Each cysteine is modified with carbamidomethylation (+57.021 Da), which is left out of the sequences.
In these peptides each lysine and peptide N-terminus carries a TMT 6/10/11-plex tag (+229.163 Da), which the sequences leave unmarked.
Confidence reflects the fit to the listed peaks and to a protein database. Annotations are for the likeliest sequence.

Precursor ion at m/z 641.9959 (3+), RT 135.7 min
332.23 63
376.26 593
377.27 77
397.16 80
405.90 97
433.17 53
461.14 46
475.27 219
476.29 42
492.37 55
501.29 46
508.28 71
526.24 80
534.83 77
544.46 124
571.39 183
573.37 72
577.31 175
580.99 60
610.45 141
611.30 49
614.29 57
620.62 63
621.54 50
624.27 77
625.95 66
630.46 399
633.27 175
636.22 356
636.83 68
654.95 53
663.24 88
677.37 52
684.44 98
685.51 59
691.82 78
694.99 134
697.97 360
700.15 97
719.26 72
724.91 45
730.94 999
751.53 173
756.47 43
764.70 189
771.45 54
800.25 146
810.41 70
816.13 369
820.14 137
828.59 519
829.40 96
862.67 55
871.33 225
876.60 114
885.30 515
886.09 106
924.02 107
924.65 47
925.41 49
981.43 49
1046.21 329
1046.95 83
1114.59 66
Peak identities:
ion	m/z
b13++	828.59
b14++	885.30
parent-H2O+++	636.22
b11++	764.70
b3	571.39
y10++	577.31
b12++	800.25
b4	684.44
y7++	405.90
b10++	700.15
y6	663.24
y5	526.24
y4	397.16
y5-H2O	508.28
y7	810.41
b8	1114.59
y6++	332.23
b5	771.45
y12++	677.37
y8	925.41
Sequences that fit:
1. ELVLSNNDFHEAGIH, probability 99%
Mods: only the fixed ones; Theoretical neutral mass: 1922.9689 Da; Explained intensity: 32%; Bonds covered: 11 of 14; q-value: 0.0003; Protein: Ribonuclease inhibitor (Rnh1, P29315); Position in protein: 169-183; Termini: one end was not made by the enzyme; Stretches of unproven order: E1-V3

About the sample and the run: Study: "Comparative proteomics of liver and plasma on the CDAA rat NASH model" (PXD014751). Organism of origin: Rattus norvegicus. Cleavage enzyme: trypsin. Fragmentation: CID; instrument: Orbitrap Fusion Lumos. Fragment m/z values are accurate only to about 0.5.